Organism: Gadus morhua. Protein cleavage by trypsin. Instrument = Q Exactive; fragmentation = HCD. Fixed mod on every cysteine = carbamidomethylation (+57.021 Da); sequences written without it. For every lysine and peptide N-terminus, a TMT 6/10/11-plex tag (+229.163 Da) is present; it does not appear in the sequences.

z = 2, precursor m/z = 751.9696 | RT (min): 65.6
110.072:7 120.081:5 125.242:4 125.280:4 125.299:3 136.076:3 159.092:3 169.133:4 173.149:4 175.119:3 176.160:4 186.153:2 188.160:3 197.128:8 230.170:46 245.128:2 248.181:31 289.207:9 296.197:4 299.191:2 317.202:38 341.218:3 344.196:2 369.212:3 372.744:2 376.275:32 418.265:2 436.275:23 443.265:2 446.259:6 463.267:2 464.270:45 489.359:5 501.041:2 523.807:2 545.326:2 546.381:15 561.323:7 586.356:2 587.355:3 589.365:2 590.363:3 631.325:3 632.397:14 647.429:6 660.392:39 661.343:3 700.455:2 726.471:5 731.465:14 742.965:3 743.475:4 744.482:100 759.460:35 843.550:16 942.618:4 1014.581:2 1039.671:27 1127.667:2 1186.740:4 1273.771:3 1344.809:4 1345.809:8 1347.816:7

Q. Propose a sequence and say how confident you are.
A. SFPVVPTGIK
ID confidence: almost certain
Not ruled out: -

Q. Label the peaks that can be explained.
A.
120.081	imm F
169.133	int PV-28
197.128	int PV
230.170	cleaved tag
245.128	int FP
289.207	a1
296.197	int PVV
317.202	b1
344.196	int FPV
369.212	int PTGI
372.744	y5(2+)
376.275	y1
436.275	a2
443.265	int FPVV
446.259	b2-18
464.270	b2
489.359	y2
546.381	y3
561.323	b3
632.397	a4
647.429	y4
660.392	b4
726.471	y5-18
731.465	a5
742.965	p-18(2+)
744.482	y5
759.460	b5
843.550	y6
942.618	y7
1014.581	b8
1039.671	y8
1127.667	b9
1186.740	y9